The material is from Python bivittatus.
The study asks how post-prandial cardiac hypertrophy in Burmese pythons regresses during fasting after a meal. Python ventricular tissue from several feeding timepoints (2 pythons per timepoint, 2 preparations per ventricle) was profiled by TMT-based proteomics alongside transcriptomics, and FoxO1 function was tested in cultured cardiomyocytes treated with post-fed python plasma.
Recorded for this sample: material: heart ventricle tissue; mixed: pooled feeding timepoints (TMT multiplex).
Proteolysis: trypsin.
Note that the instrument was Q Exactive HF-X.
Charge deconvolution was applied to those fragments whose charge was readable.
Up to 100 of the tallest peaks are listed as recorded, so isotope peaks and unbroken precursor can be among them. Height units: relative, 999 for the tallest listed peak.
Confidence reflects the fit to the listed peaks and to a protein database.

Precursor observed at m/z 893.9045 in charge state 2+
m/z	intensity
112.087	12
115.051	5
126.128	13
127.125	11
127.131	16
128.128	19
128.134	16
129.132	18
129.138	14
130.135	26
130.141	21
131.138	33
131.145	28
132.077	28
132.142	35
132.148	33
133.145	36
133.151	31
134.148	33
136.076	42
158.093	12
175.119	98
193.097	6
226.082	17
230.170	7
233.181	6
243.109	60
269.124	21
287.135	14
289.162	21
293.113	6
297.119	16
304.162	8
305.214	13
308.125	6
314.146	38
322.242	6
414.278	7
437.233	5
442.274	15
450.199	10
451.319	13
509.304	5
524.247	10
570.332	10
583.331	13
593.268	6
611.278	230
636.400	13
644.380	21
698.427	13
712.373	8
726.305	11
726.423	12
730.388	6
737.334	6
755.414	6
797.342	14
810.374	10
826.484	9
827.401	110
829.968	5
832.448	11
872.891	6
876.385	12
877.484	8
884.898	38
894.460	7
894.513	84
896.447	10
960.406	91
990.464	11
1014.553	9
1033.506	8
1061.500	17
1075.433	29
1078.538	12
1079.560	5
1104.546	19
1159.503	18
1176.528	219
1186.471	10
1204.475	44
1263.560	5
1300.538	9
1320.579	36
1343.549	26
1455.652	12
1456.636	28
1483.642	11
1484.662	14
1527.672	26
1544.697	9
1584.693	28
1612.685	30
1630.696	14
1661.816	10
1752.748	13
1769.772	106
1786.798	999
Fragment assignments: 112.087 (R-NH3 immonium); 126.128 (reporter); 127.125 (reporter); 127.131 (reporter); 128.128 (reporter); 128.134 (reporter); 129.132 (reporter); 129.138 (reporter); 130.135 (reporter); 130.141 (reporter); 131.138 (reporter); 131.145 (reporter); 132.142 (reporter); 132.148 (reporter); 133.145 (reporter); 133.151 (reporter); 134.148 (reporter); 136.076 (Y immonium); 158.093 (y1-NH3+); 175.119 (y1+); 226.082 (b2-NH3+); 243.109 (b2+); 287.135 (y2-NH3+); 293.113 (YE internal); 297.119 (b3-NH3+); 304.162 (y2+); 308.125 (SGY internal); 314.146 (b3+); 450.199 (y3-NH3+); 524.247 (y4+); 583.331 (b5+); 593.268 (y5-H2O+); 611.278 (y5+); 712.373 (b6+); 726.305 (y6+); 737.334 (y12++); 797.342 (y7+); 810.374 (b7-NH3+); 827.401 (b7+); 884.898 (prec-H2O++); 960.406 (y8+); 990.464 (b8+); 1033.506 (a9+); 1061.500 (b9+); 1075.433 (y9+); 1159.503 (b10-NH3+); 1176.528 (b10+); 1186.471 (y10-H2O+); 1204.475 (y10+); 1263.560 (b11+); 1320.579 (b12+); 1343.549 (y11-NH3+); 1455.652 (y12-H2O+); 1456.636 (y12-NH3+); 1483.642 (b13+); 1527.672 (y13-NH3+); 1544.697 (y13+); 1584.693 (a14+); 1612.685 (b14+); 1786.798 (prec+)
Hits:
#1 NQALREDYADSGYER, 99%
Theoretical neutral mass: 1785.7918 Da; Error: +1.5 ppm; Intensity explained: 83%; Bonds covered: 12 of 14; Protein: Endonuclease domain-containing 1 protein (ENDOD1, A0A9F2R5K4); Species: Python bivittatus